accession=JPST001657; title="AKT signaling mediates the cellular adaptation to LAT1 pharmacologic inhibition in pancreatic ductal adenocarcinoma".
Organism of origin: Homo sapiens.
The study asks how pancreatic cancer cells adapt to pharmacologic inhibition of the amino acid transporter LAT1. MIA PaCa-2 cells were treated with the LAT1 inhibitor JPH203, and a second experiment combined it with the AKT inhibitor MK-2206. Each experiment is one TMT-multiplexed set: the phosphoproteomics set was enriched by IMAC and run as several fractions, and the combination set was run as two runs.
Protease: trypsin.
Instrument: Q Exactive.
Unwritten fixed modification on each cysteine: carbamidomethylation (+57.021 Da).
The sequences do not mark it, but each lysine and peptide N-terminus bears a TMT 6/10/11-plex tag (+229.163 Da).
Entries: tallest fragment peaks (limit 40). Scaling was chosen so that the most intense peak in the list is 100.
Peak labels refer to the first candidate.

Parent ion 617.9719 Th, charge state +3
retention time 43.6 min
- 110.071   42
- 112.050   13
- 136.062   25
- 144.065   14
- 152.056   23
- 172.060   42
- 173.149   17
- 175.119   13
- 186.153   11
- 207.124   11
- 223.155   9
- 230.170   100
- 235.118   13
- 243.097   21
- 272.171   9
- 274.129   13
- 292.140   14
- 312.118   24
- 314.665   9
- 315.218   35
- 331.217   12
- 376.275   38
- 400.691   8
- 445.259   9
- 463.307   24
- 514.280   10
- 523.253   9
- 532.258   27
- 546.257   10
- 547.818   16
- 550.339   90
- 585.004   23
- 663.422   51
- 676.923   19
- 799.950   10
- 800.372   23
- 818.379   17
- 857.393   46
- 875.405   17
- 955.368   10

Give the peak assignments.
  376.275 y1
  463.307 y2
  550.339 y3
  663.422 y4
  331.217 b1
  445.259 b2
  955.368 b8
  223.155 y2-H2O(2+)
  514.280 b3-H3PO4
  800.372 b7-H3PO4
  857.393 b8-H3PO4
  546.257 b10-H3PO4(2+)
  207.124 internal-PH-CO
  235.118 internal-PH
  292.140 internal-GPH
  110.071 Imm-H
  230.170 whole tag

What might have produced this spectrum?
1) TNS(+79.97)GGGDGPHISSK	99%

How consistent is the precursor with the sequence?
The calculated m/z is 617.9716, so the error is +0.5 ppm.

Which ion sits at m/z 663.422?
Ion y4 is the peak at m/z 663.422: the last 4 residues (ISSK), charge 1+.

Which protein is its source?
RNA-binding protein 33 (RBM33, Q96EV2), residues 971 to 984.